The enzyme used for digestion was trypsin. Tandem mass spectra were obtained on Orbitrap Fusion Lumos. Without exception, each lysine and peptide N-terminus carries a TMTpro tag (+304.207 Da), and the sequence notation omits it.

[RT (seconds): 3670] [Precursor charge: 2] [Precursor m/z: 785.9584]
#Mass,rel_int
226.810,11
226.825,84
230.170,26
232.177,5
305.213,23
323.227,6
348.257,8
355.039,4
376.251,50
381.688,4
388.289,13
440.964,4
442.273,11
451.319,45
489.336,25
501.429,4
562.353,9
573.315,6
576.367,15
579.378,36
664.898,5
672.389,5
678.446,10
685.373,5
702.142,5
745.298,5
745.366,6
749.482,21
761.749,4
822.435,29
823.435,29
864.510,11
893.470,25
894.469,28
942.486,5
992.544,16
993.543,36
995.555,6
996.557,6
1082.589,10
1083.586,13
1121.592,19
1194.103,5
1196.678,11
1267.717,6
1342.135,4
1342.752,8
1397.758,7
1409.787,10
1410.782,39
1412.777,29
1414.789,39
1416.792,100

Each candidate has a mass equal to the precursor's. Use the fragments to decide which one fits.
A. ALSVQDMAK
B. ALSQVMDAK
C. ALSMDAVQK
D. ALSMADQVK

Choice C, ALSMDAVQK. In terms of matched b and y ions, the counts are 6 for A, 6 for B, 13 for C and 9 for D.

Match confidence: very high
Fragment annotation: {"tag ion": 305.213, "a1": 348.257, "b1": 376.251, "y1": 451.319, "b2": 489.336, "y2-NH3": 562.353, "b3": 576.367, "y2": 579.378, "y3": 678.446, "y4": 749.482, "b5": 822.435, "b5 13C": 823.435, "y5": 864.510, "b6": 893.470, "b6 13C": 894.469, "b7": 992.544, "y6": 995.555, "y6 13C": 996.557, "y7": 1082.589, "y7 13C": 1083.586}